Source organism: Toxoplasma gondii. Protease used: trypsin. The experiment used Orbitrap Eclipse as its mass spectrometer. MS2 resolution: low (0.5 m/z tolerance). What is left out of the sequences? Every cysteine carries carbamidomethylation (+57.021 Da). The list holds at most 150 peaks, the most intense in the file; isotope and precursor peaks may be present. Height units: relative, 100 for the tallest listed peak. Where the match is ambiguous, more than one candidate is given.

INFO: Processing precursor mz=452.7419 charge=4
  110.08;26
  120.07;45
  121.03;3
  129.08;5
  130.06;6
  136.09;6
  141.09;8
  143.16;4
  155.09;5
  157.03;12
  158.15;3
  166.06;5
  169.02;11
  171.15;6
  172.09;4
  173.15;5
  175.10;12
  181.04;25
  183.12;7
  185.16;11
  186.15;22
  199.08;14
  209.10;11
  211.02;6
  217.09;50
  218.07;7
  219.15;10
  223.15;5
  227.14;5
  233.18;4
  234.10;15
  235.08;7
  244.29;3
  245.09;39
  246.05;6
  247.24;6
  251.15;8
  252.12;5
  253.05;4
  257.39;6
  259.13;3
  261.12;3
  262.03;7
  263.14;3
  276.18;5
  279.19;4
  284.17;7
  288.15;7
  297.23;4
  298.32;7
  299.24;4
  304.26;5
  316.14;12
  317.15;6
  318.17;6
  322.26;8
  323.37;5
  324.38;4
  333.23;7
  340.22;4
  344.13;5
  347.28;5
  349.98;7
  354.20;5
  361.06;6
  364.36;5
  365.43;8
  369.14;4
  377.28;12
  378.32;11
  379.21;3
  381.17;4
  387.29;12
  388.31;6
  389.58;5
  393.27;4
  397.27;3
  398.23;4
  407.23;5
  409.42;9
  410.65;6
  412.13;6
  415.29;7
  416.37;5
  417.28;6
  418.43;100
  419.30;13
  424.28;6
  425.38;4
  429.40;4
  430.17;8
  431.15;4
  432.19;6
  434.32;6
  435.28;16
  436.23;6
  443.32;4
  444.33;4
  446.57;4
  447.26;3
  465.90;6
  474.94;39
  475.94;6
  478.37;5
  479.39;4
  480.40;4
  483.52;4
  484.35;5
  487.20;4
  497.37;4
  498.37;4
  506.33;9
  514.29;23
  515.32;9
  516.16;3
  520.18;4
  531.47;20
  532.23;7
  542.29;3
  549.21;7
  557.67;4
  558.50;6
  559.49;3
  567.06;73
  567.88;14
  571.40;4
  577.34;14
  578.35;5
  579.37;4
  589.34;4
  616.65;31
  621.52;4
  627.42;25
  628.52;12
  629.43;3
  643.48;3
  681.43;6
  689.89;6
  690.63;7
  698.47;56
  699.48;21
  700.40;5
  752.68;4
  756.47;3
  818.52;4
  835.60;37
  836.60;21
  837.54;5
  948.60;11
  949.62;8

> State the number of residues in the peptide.
16 residues in total.

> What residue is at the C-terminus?
R, arginine.

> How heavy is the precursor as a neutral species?
Mass (neutral) 1806.938 Da, computed as (m/z − 1.00728) × 4.

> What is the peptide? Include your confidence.
DEANFVALIHALHTTR
Certainty: firm, 99%

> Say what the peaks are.
110.08 = Imm-H | 120.07 = Imm-F | 175.10 = y1 | 217.09 = a2 | 245.09 = b2 | 276.18 = y2 | 288.15 = a3 | 316.14 = b3 | 377.28 = y3 | 418.43 = y7 2+ | 430.17 = b4 | 474.94 = y8 2+ | 514.29 = y4 | 515.32 = y4 isotope | 531.47 = y9 2+ | 567.06 = y10 2+ | 577.34 = b5 | 578.35 = b5 isotope | 616.65 = y11 2+ | 627.42 = y5 | 628.52 = y5 isotope | 698.47 = y6 | 699.48 = y6 isotope | 835.60 = y7 | 836.60 = y7 isotope | 948.60 = y8 | 949.62 = y8 isotope

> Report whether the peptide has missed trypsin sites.
No missed sites.

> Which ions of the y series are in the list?
y1, y2, y3, y4, y5, y6, y7, y8, y9, y10 and y11.